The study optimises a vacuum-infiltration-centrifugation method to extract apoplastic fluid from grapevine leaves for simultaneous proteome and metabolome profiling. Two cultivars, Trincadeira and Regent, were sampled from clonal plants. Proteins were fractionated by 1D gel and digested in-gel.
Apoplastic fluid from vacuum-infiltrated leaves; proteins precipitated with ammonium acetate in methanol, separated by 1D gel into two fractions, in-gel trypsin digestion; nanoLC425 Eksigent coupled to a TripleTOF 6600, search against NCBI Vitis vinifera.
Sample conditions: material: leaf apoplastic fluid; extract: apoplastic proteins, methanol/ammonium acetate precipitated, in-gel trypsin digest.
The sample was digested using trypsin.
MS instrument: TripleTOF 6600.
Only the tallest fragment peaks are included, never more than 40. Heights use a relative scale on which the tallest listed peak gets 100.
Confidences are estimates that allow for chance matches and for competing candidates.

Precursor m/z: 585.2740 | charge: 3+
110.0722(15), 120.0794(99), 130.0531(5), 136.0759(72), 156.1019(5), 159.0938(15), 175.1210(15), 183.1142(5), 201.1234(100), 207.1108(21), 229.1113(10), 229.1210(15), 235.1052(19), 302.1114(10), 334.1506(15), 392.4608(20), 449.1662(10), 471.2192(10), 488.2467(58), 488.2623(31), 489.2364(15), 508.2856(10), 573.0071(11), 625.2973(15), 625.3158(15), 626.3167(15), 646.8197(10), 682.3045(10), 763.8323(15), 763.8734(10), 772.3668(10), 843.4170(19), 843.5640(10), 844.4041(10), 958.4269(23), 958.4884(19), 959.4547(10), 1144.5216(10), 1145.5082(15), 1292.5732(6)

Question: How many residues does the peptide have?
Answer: 14 residues.

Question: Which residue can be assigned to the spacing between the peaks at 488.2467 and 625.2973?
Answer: The match is histidine (H): gap 137.0506, residue mass 137.0589.

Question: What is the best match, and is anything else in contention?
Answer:
  DIYAFWDAFHPSER (0.99)

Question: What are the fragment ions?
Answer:
| m/z | ion |
|---|---|
| 110.0722 | immonium H |
| 120.0794 | immonium F |
| 136.0759 | immonium Y |
| 159.0938 | immonium W |
| 175.1210 | y1 |
| 201.1234 | a2 |
| 207.1108 | int. YA-CO |
| 229.1210 | b2 |
| 235.1052 | int. YA |
| 302.1114 | int. WD |
| 334.1506 | int. FW |
| 471.2192 | y4-NH3 |
| 488.2467 | y4 |
| 625.2973 | y5 |
| 682.3045 | b11++ |
| 772.3668 | y6 |
| 843.4170 | y7 |
| 958.4269 | y8 |
| 1144.5216 | y9 |

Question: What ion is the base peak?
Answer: You are looking at a2 at m/z 201.1234, which corresponds to the first 2 residues (DI), charge 1+, minus CO.

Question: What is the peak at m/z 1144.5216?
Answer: m/z 1144.5216 is labelled y9, which refers to the last 9 residues (WDAFHPSER), charge 1+.

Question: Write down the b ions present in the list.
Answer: b2 and b11.